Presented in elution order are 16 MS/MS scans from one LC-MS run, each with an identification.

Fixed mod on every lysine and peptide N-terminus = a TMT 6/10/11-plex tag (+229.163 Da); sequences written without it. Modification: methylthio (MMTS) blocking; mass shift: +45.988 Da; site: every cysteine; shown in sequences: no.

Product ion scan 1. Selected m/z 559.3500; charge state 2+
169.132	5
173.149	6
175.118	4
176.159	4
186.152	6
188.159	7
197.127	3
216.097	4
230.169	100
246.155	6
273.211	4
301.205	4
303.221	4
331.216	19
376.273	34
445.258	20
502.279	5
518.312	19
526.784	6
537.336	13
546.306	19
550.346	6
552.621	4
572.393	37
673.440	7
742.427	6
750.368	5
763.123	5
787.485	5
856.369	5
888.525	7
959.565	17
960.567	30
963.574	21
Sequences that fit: {"ASGTPVK": "probable"}
Modifications: only the fixed ones; Matched intensity: 57%; Cleavages seen: 4 of 6; Neutral mass: 1116.685 Da; Residues whose order the peaks leave open: S2-G3, P5-V6
Peaks accounted for: 230.169 is intact tag; 273.211 is a1; 301.205 is b1; 376.273 is y1; 445.258 is b3; 518.312 is a4; 546.306 is b4; 550.346 is p-H2O^2; 572.393 is y3; 673.440 is y4; 742.427 is b6

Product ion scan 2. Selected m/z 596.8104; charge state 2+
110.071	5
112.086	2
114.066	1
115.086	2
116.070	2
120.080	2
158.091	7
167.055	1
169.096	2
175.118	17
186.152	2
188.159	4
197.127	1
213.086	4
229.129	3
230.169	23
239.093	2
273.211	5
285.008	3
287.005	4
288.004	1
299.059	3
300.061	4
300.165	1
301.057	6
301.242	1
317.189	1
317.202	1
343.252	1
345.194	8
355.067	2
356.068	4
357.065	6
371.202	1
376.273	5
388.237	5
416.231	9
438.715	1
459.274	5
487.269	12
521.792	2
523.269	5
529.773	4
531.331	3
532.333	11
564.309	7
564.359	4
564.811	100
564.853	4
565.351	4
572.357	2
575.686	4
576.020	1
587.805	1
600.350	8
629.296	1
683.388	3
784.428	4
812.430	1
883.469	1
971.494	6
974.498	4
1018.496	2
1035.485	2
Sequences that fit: {"DAALM[+15.9949]EAAR": "secure"}
Modifications: oxidation on M5; Matched intensity: 61%; Cleavages seen: 6 of 8; Neutral mass: 1191.606 Da; Residues whose order the peaks leave open: M5-E6
Peaks accounted for: 112.086 is imm R-NH3; 158.091 is y1-NH3; 175.118 is y1; 229.129 is y2-NH3; 230.169 is intact tag; 300.165 is y3-NH3; 317.189 is y3; 317.202 is a1; 345.194 is b1; 388.237 is a2; 416.231 is b2; 459.274 is a3; 487.269 is b3; 564.811 is p-CH4SO^2; 572.357 is a4; 587.805 is p-H2O^2; 600.350 is b4; 683.388 is b5-CH4SO; 784.428 is y8-CH4SO; 812.430 is b6-CH4SO; 883.469 is b7-CH4SO; 1018.496 is b8

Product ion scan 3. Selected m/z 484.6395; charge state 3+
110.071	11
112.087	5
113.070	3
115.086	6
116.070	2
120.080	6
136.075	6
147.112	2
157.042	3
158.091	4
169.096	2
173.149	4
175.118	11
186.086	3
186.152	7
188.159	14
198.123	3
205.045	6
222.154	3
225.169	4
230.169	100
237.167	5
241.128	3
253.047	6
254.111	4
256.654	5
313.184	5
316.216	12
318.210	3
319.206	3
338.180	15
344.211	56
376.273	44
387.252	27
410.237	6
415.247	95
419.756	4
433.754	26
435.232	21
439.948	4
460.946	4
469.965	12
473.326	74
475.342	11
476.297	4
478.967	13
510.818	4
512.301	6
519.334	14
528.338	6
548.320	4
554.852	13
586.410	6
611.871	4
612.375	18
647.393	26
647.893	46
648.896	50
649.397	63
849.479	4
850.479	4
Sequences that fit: {"NAPPTRLPK": "secure"}
Modifications: only the fixed ones; Matched intensity: 54%; Cleavages seen: 6 of 8; Neutral mass: 1450.897 Da; Residues whose order the peaks leave open: P4-R6
Peaks accounted for: 112.087 is imm R-NH3; 169.096 is int. AP; 230.169 is intact tag; 237.167 is y2^2; 316.216 is a1; 344.211 is b1; 376.273 is y1; 387.252 is a2; 415.247 is b2; 433.754 is b6^2; 473.326 is y2; 478.967 is p-NH3^3; 510.818 is y7-NH3^2; 512.301 is b3; 519.334 is y7^2; 554.852 is y8^2; 586.410 is y3; 849.479 is b6-NH3; 850.479 is b6-NH3+i

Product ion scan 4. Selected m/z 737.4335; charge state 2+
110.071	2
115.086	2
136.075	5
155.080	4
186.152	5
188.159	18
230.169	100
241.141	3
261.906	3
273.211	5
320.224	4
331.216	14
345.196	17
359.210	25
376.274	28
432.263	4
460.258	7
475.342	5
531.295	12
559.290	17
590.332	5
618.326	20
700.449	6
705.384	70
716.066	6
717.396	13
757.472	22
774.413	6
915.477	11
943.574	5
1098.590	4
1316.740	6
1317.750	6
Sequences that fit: {"ETASVGPQVK": "secure"}
Modifications: only the fixed ones; Matched intensity: 60%; Cleavages seen: 8 of 9; Source protein: Zinc finger CCCH domain-containing protein 18 (Zc3h18, Q6TQE1); Neutral mass: 1472.852 Da; Residues whose order the peaks leave open: P7-Q8
Peaks accounted for: 230.169 is intact tag; 331.216 is a1; 359.210 is b1; 376.274 is y1; 432.263 is a2; 460.258 is b2; 475.342 is y2; 531.295 is b3; 590.332 is a4; 618.326 is b4; 700.449 is y4; 717.396 is b5; 757.472 is y5; 774.413 is b6; 943.574 is y7; 1098.590 is b9

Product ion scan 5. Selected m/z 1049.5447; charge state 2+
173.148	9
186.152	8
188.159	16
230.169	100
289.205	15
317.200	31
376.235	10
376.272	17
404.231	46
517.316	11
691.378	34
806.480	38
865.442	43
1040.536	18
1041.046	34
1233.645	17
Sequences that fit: {"SSLSSSSPSAGDTVTEK": "probable"}
Modifications: only the fixed ones; Matched intensity: 93%; Cleavages seen: 7 of 16; Source protein: Leucine-rich PPR motif-containing protein, mitochondrial (Lrpprc, Q5SGE0); Neutral mass: 2097.075 Da; Residues whose order the peaks leave open: P8-D12, T13-E16
Peaks accounted for: 230.169 is intact tag; 289.205 is a1; 317.200 is b1; 376.235 is a2; 376.272 is y1; 404.231 is b2; 517.316 is b3; 691.378 is b5; 806.480 is y5; 865.442 is b7; 1040.536 is p-H2O^2; 1041.046 is p-H2O^2+i; 1233.645 is y10

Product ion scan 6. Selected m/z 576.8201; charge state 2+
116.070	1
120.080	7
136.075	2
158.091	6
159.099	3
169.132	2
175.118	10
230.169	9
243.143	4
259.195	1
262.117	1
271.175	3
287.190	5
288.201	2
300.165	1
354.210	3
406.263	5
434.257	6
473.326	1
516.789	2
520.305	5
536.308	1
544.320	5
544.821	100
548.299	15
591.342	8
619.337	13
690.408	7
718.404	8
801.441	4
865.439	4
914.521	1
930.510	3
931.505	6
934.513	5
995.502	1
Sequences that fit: {"GFNAVM[+15.9949]IR": "secure"}
Modifications: oxidation on M6; Matched intensity: 84%; Cleavages seen: 7 of 7; Neutral mass: 1151.626 Da; Residues whose order the peaks leave open: none
Peaks accounted for: 120.080 is imm F; 158.091 is y1-NH3; 175.118 is y1; 230.169 is intact tag; 259.195 is a1; 271.175 is y2-NH3; 287.190 is b1; 288.201 is y2; 406.263 is a2; 434.257 is b2; 520.305 is a3; 544.821 is p-CH4SO^2; 548.299 is b3; 591.342 is a4; 619.337 is b4; 690.408 is a5; 718.404 is b5; 801.441 is b6-CH4SO; 865.439 is b6; 914.521 is b7-CH4SO

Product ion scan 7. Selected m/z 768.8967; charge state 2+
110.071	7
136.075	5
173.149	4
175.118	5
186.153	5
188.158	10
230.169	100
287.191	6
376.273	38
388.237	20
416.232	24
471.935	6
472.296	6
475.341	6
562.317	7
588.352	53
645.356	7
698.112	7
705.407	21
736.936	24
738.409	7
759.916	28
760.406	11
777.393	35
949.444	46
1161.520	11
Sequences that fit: {"GEVFDGDPDK": "secure"}
Modifications: only the fixed ones; Matched intensity: 69%; Cleavages seen: 5 of 9; Source protein: Mitochondrial import inner membrane translocase subunit TIM44 (Timm44, O35094); Neutral mass: 1535.779 Da; Residues whose order the peaks leave open: V3-D5, G6-D7, P8-D9
Peaks accounted for: 230.169 is intact tag; 287.191 is b1; 376.273 is y1; 388.237 is a2; 416.232 is b2; 588.352 is y3; 760.406 is y5; 777.393 is b5; 949.444 is b7; 1161.520 is b9

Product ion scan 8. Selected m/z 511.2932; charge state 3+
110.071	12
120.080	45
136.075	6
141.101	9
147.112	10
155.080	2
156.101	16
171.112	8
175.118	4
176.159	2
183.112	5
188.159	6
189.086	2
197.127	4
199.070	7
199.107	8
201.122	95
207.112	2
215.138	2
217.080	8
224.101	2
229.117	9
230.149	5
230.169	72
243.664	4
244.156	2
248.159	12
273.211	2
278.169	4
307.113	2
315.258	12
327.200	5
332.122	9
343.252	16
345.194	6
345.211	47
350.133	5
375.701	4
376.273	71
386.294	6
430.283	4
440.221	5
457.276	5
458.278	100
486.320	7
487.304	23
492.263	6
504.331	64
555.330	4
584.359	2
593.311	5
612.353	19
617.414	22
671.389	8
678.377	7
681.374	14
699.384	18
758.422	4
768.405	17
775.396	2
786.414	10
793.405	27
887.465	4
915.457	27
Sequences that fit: {"LDPGSSELQK": "secure"}
Modifications: only the fixed ones; Matched intensity: 57%; Cleavages seen: 9 of 9; Source protein: Fatty acid synthase (Fasn, P12785); Neutral mass: 1530.858 Da; Residues whose order the peaks leave open: none
Peaks accounted for: 155.080 is int. PG; 189.086 is int. SE-CO; 199.070 is int. SE-H2O; 217.080 is int. SE; 230.169 is intact tag; 244.156 is y2-NH3^2; 315.258 is a1; 343.252 is b1; 376.273 is y1; 430.283 is a2; 458.278 is b2; 486.320 is y2-H2O; 487.304 is y2-NH3; 504.331 is y2; 555.330 is b3; 584.359 is a4; 612.353 is b4; 617.414 is y3; 671.389 is a5; 681.374 is b5-H2O; 699.384 is b5; 758.422 is a6; 768.405 is b6-H2O; 786.414 is b6; 887.465 is a7; 915.457 is b7

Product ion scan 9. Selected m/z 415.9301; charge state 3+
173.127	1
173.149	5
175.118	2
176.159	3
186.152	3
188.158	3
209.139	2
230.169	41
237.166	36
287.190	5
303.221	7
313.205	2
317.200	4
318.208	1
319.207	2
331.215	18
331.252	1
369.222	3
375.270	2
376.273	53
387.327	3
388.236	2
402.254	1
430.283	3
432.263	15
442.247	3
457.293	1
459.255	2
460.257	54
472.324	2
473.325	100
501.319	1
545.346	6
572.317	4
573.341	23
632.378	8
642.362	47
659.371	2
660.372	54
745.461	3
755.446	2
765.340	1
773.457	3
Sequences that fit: {"TELSIPK": "probable"}
Modifications: only the fixed ones; Matched intensity: 88%; Cleavages seen: 6 of 6; Neutral mass: 1244.768 Da; Residues whose order the peaks leave open: none
Peaks accounted for: 230.169 is intact tag; 237.166 is y2^2; 303.221 is a1; 331.215 is b1; 376.273 is y1; 432.263 is a2; 442.247 is b2-H2O; 460.257 is b2; 473.325 is y2; 545.346 is a3; 573.341 is b3; 632.378 is a4; 642.362 is b4-H2O; 660.372 is b4; 745.461 is a5; 755.446 is b5-H2O; 773.457 is b5

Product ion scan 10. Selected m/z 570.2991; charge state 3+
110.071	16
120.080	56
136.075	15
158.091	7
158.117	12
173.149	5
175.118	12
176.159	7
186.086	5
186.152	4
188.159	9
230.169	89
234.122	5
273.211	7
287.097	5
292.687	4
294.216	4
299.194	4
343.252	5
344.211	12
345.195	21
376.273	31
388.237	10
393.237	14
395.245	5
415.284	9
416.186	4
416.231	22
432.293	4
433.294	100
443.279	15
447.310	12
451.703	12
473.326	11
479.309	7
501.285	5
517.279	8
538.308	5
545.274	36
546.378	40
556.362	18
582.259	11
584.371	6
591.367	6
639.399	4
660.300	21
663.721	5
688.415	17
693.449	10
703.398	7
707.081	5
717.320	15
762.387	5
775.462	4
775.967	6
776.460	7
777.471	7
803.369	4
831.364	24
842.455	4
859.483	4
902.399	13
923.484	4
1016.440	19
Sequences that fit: {"DAEDGNANFLGK": "secure"}
Modifications: only the fixed ones; Matched intensity: 62%; Cleavages seen: 11 of 11; Neutral mass: 1707.875 Da; Residues whose order the peaks leave open: none
Peaks accounted for: 120.080 is imm F; 158.091 is int. NA-CO; 186.086 is int. NA; 230.169 is intact tag; 287.097 is int. DGN; 345.195 is b1; 376.273 is y1; 388.237 is a2; 415.284 is y2-H2O; 416.231 is b2; 433.294 is y2; 517.279 is a3; 545.274 is b3; 546.378 is y3; 660.300 is b4; 693.449 is y4; 717.320 is b5; 803.369 is a6; 831.364 is b6; 902.399 is b7; 1016.440 is b8
Apparently also in the isolation window: NVLM[+15.9949]YGPPGTGK (3+, m/z 569.99): 443.279 is b2; 556.362 is b3; 591.367 is y4; 688.415 is y5; 703.398 is b4; 923.484 is b6

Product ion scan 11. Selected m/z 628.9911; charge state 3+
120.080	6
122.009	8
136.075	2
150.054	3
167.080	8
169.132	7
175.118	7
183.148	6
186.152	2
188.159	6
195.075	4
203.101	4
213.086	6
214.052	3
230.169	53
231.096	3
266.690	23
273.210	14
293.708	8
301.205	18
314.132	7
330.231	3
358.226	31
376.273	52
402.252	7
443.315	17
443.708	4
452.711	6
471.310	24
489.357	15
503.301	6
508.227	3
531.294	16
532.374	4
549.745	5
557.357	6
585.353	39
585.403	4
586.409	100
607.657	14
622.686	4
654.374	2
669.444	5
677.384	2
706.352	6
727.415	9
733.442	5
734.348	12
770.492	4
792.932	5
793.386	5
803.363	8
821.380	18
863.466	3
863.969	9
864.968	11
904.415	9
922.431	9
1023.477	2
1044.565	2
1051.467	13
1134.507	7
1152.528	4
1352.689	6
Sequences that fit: {"AGLNCSTETM[+15.9949]PIK": "secure"}
Modifications: oxidation on M10; Matched intensity: 71%; Cleavages seen: 12 of 12; Source protein: Eukaryotic translation initiation factor 2 subunit 1 (Eif2s1, Q6ZWX6); Neutral mass: 1883.951 Da; Residues whose order the peaks leave open: none
Peaks accounted for: 203.101 is int. TE-CO; 213.086 is int. TE-H2O; 230.169 is intact tag; 231.096 is int. TE; 273.210 is a1; 293.708 is y3^2; 301.205 is b1; 330.231 is a2; 358.226 is b2; 376.273 is y1; 443.315 is a3; 471.310 is b3; 489.357 is y2; 557.357 is a4; 585.353 is b4; 586.409 is y3; 607.657 is p-CH4SO^3; 669.444 is y4-CH4SO; 706.352 is a5; 733.442 is y4; 734.348 is b5; 770.492 is y5-CH4SO; 793.386 is a6; 803.363 is b6-H2O; 821.380 is b6; 904.415 is b7-H2O; 922.431 is b7; 1023.477 is a8; 1051.467 is b8; 1134.507 is b9-H2O
Apparently also in the isolation window: ATEPVISFYDKR (3+, m/z 628.69): 175.118 is y1; 402.252 is b2; 531.294 is b3; 532.374 is y2; 727.415 is b5; 1044.565 is y6; 1352.689 is b10

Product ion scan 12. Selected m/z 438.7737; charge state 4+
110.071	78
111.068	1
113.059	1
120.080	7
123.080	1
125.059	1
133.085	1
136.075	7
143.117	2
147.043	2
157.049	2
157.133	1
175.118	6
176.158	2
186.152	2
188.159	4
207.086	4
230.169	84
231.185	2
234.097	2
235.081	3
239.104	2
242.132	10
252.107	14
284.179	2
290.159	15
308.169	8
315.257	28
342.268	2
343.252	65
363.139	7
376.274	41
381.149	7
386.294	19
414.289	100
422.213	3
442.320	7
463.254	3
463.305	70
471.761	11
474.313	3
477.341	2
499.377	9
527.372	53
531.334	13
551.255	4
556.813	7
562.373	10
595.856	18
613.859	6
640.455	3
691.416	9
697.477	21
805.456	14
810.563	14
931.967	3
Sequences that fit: {"LAILGIHNEVSK": "secure"}
Modifications: only the fixed ones; Matched intensity: 87%; Cleavages seen: 11 of 11; Neutral mass: 1751.066 Da; Residues whose order the peaks leave open: none
Peaks accounted for: 110.071 is imm H; 230.169 is intact tag; 252.107 is int. HN; 308.169 is int. GIH; 315.257 is a1; 343.252 is b1; 363.139 is int. HNE-H2O; 376.274 is y1; 381.149 is int. HNE; 386.294 is a2; 414.289 is b2; 422.213 is int. GIHN; 463.305 is y2; 471.761 is y6^2; 474.313 is b7^2; 499.377 is a3; 527.372 is b3; 531.334 is b8^2; 556.813 is y8^2; 562.373 is y3; 595.856 is b9^2; 640.455 is b4; 691.416 is y4; 697.477 is b5; 805.456 is y5; 810.563 is b6

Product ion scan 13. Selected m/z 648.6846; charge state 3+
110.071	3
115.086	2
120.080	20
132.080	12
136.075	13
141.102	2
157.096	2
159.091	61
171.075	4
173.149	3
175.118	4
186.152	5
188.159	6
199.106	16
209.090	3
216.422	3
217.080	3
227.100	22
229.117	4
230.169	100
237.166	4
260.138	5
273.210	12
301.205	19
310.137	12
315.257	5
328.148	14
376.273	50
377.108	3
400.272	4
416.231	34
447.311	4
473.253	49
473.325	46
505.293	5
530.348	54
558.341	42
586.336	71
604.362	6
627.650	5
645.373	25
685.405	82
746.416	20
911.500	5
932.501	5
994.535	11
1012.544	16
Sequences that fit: {"ADGIVPETWTDGPK": "secure"}
Modifications: only the fixed ones; Matched intensity: 87%; Cleavages seen: 12 of 13; Neutral mass: 1943.032 Da; Residues whose order the peaks leave open: P6-E7
Peaks accounted for: 159.091 is imm W; 199.106 is int. PE-CO; 209.090 is int. PE-H2O; 217.080 is int. TD; 227.100 is int. PE; 230.169 is intact tag; 237.166 is y2^2; 273.210 is a1; 301.205 is b1; 310.137 is int. PET-H2O; 328.148 is int. PET; 376.273 is y1; 416.231 is b2; 473.253 is b3; 473.325 is y2; 530.348 is y3; 558.341 is a4; 586.336 is b4; 645.373 is y4; 685.405 is b5; 746.416 is y5; 911.500 is b7; 932.501 is y6; 994.535 is b8-H2O; 1012.544 is b8

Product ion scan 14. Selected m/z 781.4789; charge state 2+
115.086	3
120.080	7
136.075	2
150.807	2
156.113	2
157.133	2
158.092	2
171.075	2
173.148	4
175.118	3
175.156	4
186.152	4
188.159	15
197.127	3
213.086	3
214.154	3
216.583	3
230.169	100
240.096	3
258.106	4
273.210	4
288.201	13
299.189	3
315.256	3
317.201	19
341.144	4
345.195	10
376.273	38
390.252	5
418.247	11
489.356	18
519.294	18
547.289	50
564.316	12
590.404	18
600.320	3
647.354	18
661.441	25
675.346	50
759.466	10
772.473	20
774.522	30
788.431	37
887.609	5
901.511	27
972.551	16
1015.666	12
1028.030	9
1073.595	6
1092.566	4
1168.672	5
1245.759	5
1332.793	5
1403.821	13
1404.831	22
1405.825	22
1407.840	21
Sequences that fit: {"STEQILATLK": "secure"}
Modifications: only the fixed ones; Matched intensity: 71%; Cleavages seen: 9 of 9; Neutral mass: 1560.943 Da; Residues whose order the peaks leave open: none
Peaks accounted for: 230.169 is intact tag; 240.096 is int. EQ-H2O; 258.106 is int. EQ; 317.201 is b1; 376.273 is y1; 390.252 is a2; 418.247 is b2; 489.356 is y2; 519.294 is a3; 547.289 is b3; 590.404 is y3; 647.354 is a4; 661.441 is y4; 675.346 is b4; 772.473 is p-H2O^2; 774.522 is y5; 788.431 is b5; 887.609 is y6; 901.511 is b6; 972.551 is b7; 1015.666 is y7; 1073.595 is b8; 1168.672 is b9-H2O; 1245.759 is y9

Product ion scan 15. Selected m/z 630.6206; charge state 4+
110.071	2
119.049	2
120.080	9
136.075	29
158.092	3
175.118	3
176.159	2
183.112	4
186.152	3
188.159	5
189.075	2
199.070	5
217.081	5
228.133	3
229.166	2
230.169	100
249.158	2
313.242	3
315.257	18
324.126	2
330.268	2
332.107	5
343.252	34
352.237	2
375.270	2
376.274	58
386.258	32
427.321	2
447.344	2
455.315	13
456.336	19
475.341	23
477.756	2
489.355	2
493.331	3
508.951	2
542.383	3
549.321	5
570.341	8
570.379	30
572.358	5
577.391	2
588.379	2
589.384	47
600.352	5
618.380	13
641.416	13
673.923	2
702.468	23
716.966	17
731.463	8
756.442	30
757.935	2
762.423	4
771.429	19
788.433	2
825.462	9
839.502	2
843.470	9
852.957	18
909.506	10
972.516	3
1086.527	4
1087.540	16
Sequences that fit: {"IINADSEDPKYIINVK": "secure"}
Modifications: only the fixed ones; Matched intensity: 83%; Cleavages seen: 14 of 15; Neutral mass: 2518.453 Da; Residues whose order the peaks leave open: P9-K10
Peaks accounted for: 136.075 is imm Y; 199.070 is int. SE-H2O; 217.081 is int. SE; 228.133 is int. IN; 230.169 is intact tag; 315.257 is a1; 332.107 is int. DSE; 343.252 is b1; 376.274 is y1; 427.321 is int. PK-CO; 455.315 is int. PK; 456.336 is b2; 475.341 is y2; 542.383 is a3; 570.341 is int. DPK; 570.379 is b3; 572.358 is y3-NH3; 589.384 is y3; 618.380 is int. PKY; 641.416 is b4; 702.468 is y4; 716.966 is y8^2; 731.463 is int. PKYI; 756.442 is b5; 762.423 is b10-H2O^2; 771.429 is b10^2; 825.462 is b6-H2O; 843.470 is b6; 852.957 is b11^2; 909.506 is b12^2; 972.516 is b7; 1087.540 is b8

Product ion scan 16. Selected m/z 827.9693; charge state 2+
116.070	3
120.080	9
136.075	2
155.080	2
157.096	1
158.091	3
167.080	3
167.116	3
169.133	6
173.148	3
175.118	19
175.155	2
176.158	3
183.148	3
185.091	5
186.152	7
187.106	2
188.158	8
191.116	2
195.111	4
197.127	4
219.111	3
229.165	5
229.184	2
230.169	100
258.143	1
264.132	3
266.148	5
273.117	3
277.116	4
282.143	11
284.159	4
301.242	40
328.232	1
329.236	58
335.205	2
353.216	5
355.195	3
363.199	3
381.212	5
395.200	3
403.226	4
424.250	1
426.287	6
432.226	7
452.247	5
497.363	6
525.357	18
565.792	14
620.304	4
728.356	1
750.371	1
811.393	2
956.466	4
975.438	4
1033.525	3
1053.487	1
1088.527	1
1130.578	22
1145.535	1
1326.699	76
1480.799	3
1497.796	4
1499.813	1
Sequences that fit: {"VPVPPSVAFELDR": "secure"}
Modifications: only the fixed ones; Matched intensity: 83%; Cleavages seen: 7 of 12; Neutral mass: 1653.924 Da; Residues whose order the peaks leave open: P5-V7, A8-E10, L11-D12
Peaks accounted for: 120.080 is imm F; 157.096 is int. PS-CO; 158.091 is y1-NH3; 167.080 is int. PS-H2O; 167.116 is int. PP-CO; 169.133 is int. PV-CO; 175.118 is y1; 185.091 is int. PS; 187.106 is int. SV; 191.116 is int. AF-CO; 195.111 is int. PP; 197.127 is int. PV; 219.111 is int. AF; 230.169 is intact tag; 258.143 is int. SVA; 264.132 is int. PPS-H2O; 266.148 is int. PSV-H2O; 273.117 is y2-NH3; 277.116 is int. FE; 282.143 is int. PPS; 284.159 is int. PSV; 301.242 is a1; 329.236 is b1; 355.195 is int. PSVA; 381.212 is int. VPPS; 403.226 is y3; 426.287 is b2; 452.247 is int. PPSVA; 497.363 is a3; 525.357 is b3; 565.792 is y10^2; 750.371 is y6; 1033.525 is y9; 1130.578 is y10; 1326.699 is y12

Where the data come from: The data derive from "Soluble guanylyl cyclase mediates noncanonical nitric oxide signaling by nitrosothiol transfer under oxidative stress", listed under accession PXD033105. Organisms in this study: Mus musculus and Rattus norvegicus. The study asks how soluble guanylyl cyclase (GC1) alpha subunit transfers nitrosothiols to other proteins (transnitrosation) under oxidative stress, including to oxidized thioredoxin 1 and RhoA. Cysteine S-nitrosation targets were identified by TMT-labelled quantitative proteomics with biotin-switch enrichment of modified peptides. Proteolytic enzyme: trypsin. Mass spectrometer used: Q Exactive HF.